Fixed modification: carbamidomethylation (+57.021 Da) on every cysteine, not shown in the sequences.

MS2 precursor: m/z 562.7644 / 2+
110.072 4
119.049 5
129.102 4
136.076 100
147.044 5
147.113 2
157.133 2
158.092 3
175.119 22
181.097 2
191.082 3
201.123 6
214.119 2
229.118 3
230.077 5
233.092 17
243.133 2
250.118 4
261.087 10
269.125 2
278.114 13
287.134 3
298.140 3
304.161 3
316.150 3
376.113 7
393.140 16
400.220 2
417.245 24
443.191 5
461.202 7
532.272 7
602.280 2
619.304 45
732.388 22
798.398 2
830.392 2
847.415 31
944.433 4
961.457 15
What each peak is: 175.119 = y1, 304.161 = y2, 417.245 = y3, 532.272 = y4, 619.304 = y5, 732.388 = y6, 847.415 = y7, 961.457 = y8, 278.114 = b2, 393.140 = b3, 158.092 = y1-NH3, 287.134 = y2-NH3, 400.220 = y3-NH3, 602.280 = y5-NH3, 830.392 = y7-NH3, 944.433 = y8-NH3, 261.087 = b2-NH3, 376.113 = b3-NH3, 250.118 = a2, 201.123 = int. IS, 229.118 = int. DI, 230.077 = int. ND, 243.133 = int. LE, 298.140 = int. DIS-H2O, 316.150 = int. DIS, 136.076 = imm Y
First choice: YNDISDLER
Certainty: 99%
Chemical formula: C47H73N13O19 | Cleavages seen: 8 of 8 | Protein match: ATP-dependent helicase brm (LOC118262304, A0A2H1W267) | Residues: 1586-1594 | Measured neutral mass: 1123.514 Da

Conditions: Organisms in this study: Spodoptera frugiperda and Trichoplusia ni. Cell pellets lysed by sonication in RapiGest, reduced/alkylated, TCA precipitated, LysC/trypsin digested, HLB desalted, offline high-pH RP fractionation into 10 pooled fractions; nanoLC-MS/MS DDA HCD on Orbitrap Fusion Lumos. The sample: strain: Sf21; material: cells; extract: tryptic peptides, high pH reversed-phase prefractionated; method: MaxQuant Andromeda peak list, HCD FTMS. Protease for the digest: trypsin. Charge deconvolution was applied to those fragments whose charge was readable.